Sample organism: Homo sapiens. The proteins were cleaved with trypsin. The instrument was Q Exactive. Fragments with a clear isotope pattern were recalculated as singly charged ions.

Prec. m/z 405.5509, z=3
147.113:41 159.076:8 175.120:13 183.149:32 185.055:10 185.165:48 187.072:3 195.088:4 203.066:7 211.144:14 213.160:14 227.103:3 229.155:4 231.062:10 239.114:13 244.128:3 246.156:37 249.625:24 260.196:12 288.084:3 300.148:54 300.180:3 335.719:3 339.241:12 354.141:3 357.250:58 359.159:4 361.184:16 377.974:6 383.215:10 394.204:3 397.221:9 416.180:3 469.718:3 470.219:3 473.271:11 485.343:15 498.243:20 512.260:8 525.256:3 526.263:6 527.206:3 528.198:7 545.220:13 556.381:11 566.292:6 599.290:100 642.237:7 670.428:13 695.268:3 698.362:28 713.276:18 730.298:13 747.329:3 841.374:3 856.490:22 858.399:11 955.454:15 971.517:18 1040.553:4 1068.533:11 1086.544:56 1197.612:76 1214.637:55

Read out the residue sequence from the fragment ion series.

Precursor record: m/z 405.5509 | charge 3+ | neutral mass 1213.631 Da.

y ladder from the C-terminus, baseline water + proton = 19.018:
y1 147.113: +128.095 = K
y2 260.196: +113.083 = L/I
y3 357.250: +97.054 = P
y4 485.343: +128.093 = K
y5 556.381: +71.038 = A
y6 670.428: +114.047 = N
y(n) 856.490: +186.062 = perhaps W, or A + D, or E + G (order unknown)
y(n) 971.517: +115.027 = D
y(n) 1086.544: +115.027 = D
Between the last y ion and the whole peptide (MH+): 128.09 = K

b series, N-terminal end first, starting from the mass of a proton (1.007):
b2 244.128: +243.121 = perhaps D + K, or G + W, or R + S (order unknown)
b3 359.159: +115.031 = D
b4 416.180: +57.021 = G
b5 545.220: +129.040 = E
b7 730.298: +185.078 = perhaps A + N, or G + Q (order unknown)
b8 858.399: +128.101 = K
b9 955.454: +97.055 = P
b10 1068.533: +113.079 = L/I
How far from the last b ion to MH+ minus water? 128.09 = K

The assignment is KDDGENAKPIK, and calculation gives its mass as 1213.630 Da. The ladders do not distinguish L from I.

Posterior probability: 0.99
Identified fragments:
  147.113 y1
  227.103 b2-NH3
  244.128 b2
  260.196 y2
  288.084 int. DDG
  335.719 y6++
  339.241 y3-H2O
  357.250 y3
  359.159 b3
  416.180 b4
  469.718 b9-NH3++
  470.219 b9-NH3++ isotope
  485.343 y4
  526.263 b10-NH3++
  527.206 b5-H2O
  528.198 b5-NH3
  545.220 b5
  556.381 y5
  642.237 b6-NH3
  670.428 y6
  713.276 b7-NH3
  730.298 b7
  841.374 b8-NH3
  856.490 y8
  858.399 b8
  955.454 b9
  971.517 y9
  1068.533 b10
  1086.544 y10
  1214.637 parent